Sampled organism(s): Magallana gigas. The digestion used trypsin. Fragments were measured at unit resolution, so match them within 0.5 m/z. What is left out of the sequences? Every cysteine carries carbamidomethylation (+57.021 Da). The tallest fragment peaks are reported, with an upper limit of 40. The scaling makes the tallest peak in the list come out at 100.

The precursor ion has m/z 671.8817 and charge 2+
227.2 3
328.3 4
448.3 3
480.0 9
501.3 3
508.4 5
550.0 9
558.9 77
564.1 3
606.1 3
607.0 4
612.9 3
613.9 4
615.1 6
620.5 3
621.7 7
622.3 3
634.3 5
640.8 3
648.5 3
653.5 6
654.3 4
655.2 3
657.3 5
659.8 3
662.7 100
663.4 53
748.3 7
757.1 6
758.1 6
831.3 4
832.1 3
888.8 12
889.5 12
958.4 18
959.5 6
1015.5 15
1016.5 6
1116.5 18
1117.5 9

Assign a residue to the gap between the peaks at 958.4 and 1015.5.
Between the peaks lies a gap of 57.1, matching glycine (G), for which the residue mass is 57.0.

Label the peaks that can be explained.
448.3,y4
634.3,y5
748.3,y6
958.4,y8
480.0,y8 2+
1015.5,y9
508.4,y9 2+
1116.5,y10
558.9,y10 2+
227.2,b2
550.0,y10-H2O 2+
662.7,prec-H2O 2+
959.5,y8 isotope
1016.5,y9 isotope
1117.5,y10 isotope

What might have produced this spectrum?
LLTGPLNWMGLK, probability 99%

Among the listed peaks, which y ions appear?
y4, y5, y6, y8, y9 and y10.

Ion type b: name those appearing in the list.
b2.

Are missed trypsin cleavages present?
Missed sites: 0.

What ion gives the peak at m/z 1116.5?
The ion y10 accounts for m/z 1116.5: the last 10 residues (TGPLNWMGLK), charge 1+.